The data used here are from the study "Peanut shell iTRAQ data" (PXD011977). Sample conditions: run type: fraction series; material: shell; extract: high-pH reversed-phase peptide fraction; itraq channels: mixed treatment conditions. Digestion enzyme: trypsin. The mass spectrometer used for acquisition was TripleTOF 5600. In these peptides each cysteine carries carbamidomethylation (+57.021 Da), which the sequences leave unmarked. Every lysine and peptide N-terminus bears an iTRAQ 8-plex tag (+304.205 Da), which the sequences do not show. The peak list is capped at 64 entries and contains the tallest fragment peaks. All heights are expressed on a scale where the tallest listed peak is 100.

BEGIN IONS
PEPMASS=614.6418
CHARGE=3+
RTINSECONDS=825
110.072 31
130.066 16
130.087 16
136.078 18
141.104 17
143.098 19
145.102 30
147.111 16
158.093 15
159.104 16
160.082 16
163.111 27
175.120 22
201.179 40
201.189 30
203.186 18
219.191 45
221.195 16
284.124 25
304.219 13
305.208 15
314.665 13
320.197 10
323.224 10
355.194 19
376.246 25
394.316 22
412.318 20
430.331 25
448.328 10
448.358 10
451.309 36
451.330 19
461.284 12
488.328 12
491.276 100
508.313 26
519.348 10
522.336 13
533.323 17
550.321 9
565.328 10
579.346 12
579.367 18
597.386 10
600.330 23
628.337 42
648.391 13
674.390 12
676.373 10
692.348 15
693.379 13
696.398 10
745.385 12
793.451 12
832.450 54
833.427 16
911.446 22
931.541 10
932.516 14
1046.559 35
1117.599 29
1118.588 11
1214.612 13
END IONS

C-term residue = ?
R = arginine.

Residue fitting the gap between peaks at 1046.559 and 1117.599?
The peaks are 71.040 apart, matching alanine (A) with residue mass 71.037.

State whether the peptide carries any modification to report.
No modification to report.

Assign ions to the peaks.
175.120 y(1); 488.328 y(4); 674.390 y(6); 832.450 y(8); 1046.559 y(10); 1117.599 y(11); 376.246 b(1); 491.276 b(2); 628.337 b(3); 314.665 b(3)++; 911.446 b(6); 158.093 y(1)-NH3; 600.330 a(3); 284.124 int. PAD; 110.072 imm(H)

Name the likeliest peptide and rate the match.
1. ADHPADVSAGESLLR (secure)

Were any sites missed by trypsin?
None present.

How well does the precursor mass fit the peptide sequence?
Theoretical m/z 614.6601; mass error -29.8 ppm.

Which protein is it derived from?
Protein NRT1/ PTR FAMILY 4.6 (Ahy_B03g062621, A0A444ZV86), residues 780 to 794; it is shared, with other genes numbering 1.

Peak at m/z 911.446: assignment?
m/z 911.446 corresponds to b(6), i.e. the first 6 residues (ADHPAD), charge 1+.